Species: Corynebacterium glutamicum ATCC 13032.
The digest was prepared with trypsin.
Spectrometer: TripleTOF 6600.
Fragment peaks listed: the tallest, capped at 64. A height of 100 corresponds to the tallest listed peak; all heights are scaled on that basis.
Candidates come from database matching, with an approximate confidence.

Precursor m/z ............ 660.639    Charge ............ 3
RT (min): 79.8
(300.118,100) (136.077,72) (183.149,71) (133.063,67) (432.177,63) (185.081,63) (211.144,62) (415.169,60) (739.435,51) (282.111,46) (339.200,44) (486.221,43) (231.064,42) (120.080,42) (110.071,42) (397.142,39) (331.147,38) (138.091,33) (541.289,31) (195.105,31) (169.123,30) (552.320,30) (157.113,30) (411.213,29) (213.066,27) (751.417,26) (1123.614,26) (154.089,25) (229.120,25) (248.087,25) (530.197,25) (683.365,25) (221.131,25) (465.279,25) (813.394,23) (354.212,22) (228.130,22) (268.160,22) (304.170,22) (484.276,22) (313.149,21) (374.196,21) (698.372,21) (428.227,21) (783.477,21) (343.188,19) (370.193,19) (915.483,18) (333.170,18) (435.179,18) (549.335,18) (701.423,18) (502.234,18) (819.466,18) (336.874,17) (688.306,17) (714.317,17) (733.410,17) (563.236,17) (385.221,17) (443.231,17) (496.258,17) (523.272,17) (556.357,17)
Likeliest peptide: QAMPLPLYSTFPSDPSDN (highly likely)
PTMs: none; Formula: C88H130N20O30S; Backbone bonds with an ion: 6 of 17; Measured neutral mass: 1978.895 Da
Fragment matches:
120.080,Imm-F
133.063,y1
136.077,Imm-Y
231.064,y2-NH3
248.087,y2
331.147,b3
432.177,y4
523.272,b5-H2O
541.289,b5
733.410,b7-H2O
751.417,b7